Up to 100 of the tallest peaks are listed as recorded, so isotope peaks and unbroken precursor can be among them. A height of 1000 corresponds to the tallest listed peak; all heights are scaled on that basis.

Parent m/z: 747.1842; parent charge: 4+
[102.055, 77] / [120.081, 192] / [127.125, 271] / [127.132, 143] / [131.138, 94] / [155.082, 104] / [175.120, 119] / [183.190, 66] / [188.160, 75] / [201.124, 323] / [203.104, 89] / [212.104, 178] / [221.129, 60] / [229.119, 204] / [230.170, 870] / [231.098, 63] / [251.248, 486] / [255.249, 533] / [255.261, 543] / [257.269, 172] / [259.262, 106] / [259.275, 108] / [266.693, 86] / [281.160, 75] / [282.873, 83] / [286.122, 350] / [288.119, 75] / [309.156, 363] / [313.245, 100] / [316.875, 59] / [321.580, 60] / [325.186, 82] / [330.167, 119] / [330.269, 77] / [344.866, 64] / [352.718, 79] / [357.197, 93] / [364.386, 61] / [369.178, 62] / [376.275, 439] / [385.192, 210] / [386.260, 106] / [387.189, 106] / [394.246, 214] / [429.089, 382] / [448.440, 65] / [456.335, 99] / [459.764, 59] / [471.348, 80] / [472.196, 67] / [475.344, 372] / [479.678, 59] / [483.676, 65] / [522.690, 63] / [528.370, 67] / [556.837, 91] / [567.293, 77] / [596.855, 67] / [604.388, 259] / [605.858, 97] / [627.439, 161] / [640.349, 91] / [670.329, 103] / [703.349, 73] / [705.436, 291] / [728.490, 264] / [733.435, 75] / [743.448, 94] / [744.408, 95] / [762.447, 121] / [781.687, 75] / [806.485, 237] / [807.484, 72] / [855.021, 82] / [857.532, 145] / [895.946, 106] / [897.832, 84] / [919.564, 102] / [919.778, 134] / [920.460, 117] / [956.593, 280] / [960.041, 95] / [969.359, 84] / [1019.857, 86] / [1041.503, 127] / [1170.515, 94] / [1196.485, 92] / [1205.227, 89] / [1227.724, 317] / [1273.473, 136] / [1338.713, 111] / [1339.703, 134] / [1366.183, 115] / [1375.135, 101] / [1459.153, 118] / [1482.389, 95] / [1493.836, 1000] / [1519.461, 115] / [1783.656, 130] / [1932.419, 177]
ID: VETGVLK[TMT6plex]PGMVVTFAPPNLTTEVK[TMT6plex] (prob. 90%)
Modified residues: a TMT 6/10/11-plex tag on K7 and a TMT 6/10/11-plex tag on K24
Chemical formula: C131[13C]8H231N29[15N]2O38S
Error: +1.7 ppm
Intensity explained: 40%
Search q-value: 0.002
Neutral mass: 2984.708 Da
Order not shown by the fragments: V1-E2, V5-K7, P8-A15, P16-N18
What each peak is: 102.055: imm. E; 120.081: imm. F; 127.125: tag reporter; 127.132: tag reporter; 131.138: tag reporter; 201.124: a2; 229.119: b2; 230.170: cleaved tag; 286.122: internal PGM; 288.119: internal ETG; 309.156: internal PPN; 325.186: internal PNL; 330.167: b3; 369.178: b4-H2O; 376.275: y1; 385.192: internal PGMV; 387.189: b4; 475.344: y2; 556.837: y8-H2O++; 604.388: y3; 605.858: y9-NH3++; 627.439: internal GVLK[TMT6plex]; 705.436: y4; 762.447: b13-NH3++; 806.485: y5; 807.484: y5 isotope; 919.564: y6; 956.593: b7; 1227.724: y9

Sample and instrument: Origin (species): Cyprinodon variegatus. The protein sample was treated with trypsin for digestion. For these measurements the instrument was LTQ Orbitrap Elite.